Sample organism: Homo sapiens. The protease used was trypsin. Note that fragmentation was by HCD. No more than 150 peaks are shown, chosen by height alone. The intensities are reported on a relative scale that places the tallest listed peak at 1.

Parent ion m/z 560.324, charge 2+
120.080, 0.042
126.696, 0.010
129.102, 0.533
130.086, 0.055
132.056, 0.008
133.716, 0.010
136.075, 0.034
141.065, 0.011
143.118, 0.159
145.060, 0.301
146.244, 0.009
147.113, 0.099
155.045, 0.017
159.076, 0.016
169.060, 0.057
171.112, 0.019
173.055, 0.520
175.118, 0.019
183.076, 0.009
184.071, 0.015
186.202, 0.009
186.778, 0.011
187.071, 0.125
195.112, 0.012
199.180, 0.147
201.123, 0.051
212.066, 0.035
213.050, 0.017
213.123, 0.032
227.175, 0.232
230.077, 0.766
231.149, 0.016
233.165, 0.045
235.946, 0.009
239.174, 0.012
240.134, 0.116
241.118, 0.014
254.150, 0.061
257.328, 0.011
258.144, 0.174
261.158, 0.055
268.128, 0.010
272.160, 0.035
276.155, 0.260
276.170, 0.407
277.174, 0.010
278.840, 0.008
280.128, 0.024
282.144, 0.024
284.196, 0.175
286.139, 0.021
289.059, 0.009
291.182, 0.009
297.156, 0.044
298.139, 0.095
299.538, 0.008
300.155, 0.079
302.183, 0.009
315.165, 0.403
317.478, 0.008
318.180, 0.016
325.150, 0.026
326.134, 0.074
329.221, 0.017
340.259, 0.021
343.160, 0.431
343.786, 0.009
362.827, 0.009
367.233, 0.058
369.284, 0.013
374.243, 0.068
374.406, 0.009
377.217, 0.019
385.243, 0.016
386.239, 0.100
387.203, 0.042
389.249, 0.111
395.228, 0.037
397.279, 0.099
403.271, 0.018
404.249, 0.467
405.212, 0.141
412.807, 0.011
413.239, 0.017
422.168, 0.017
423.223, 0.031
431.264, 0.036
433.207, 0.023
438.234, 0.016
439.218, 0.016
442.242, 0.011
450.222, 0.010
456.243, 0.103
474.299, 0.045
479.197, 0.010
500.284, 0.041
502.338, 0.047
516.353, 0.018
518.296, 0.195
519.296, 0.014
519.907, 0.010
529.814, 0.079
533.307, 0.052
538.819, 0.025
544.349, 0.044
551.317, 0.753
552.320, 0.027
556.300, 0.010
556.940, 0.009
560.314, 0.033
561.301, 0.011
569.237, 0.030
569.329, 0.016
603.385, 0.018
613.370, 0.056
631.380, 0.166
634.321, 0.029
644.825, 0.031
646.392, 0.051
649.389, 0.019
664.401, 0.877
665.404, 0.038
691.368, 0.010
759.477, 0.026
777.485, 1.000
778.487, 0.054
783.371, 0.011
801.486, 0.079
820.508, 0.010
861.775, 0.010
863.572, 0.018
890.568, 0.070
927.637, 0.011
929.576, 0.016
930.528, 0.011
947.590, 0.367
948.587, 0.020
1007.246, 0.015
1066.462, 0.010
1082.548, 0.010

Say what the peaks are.
m/z 777.49: y6+
m/z 664.40: y5+
m/z 230.08: b2+
m/z 551.32: y4+
m/z 129.10: y1-H2O+
m/z 173.06: b1+
m/z 404.25: y3+
m/z 343.16: b3+
m/z 276.17: internal-FK
m/z 315.17: a3+
m/z 947.59: y8+
m/z 145.06: a1+
m/z 276.16: y2+
m/z 227.18: internal-II
m/z 518.30: internal-LFKE
m/z 284.20: internal-GII
m/z 258.14: y2-H2O+
m/z 143.12: internal-GI-CO
m/z 199.18: internal-II-CO
m/z 405.21: internal-FKE
m/z 389.25: y6++
m/z 456.24: b4+
m/z 386.24: y3-H2O+
m/z 147.11: y1+
m/z 397.28: internal-GIIL
m/z 890.57: y7+
m/z 374.24: internal-ILF
m/z 261.16: internal-LF
m/z 130.09: y1-NH3+
m/z 778.49: y6+ isotope
m/z 533.31: y4-H2O+
m/z 646.39: y5-H2O+
m/z 502.34: internal-ILFK
m/z 474.30: y8++
m/z 233.17: internal-LF-CO
m/z 120.08: imm. F
m/z 387.20: internal-FKE-H2O
m/z 665.40: y5+ isotope
m/z 212.07: b2-H2O+
m/z 552.32: y4+ isotope
m/z 325.15: b3-H2O+
m/z 759.48: y6-H2O+
m/z 340.26: internal-IIL
m/z 948.59: y8+ isotope
m/z 171.11: internal-GI
m/z 438.23: b4-H2O+
m/z 929.58: y8-H2O+
m/z 569.33: b5+
m/z 519.30: internal-LFKE isotope
m/z 277.17: internal-FK isotope

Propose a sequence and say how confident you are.
(carb)-EGIILFKEK [0.99]

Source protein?
Lupus La protein (SSB, P05455), residues 270 to 278.

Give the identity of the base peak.
m/z 777.485 is assigned as y6+, that is, the last 6 residues (ILFKEK), charge 1+.

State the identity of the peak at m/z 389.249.
The signal at m/z 389.249 is annotated y6++: the last 6 residues (ILFKEK), charge 2+.

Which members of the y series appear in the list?
y1, y2, y3, y4, y5, y6, y7 and y8.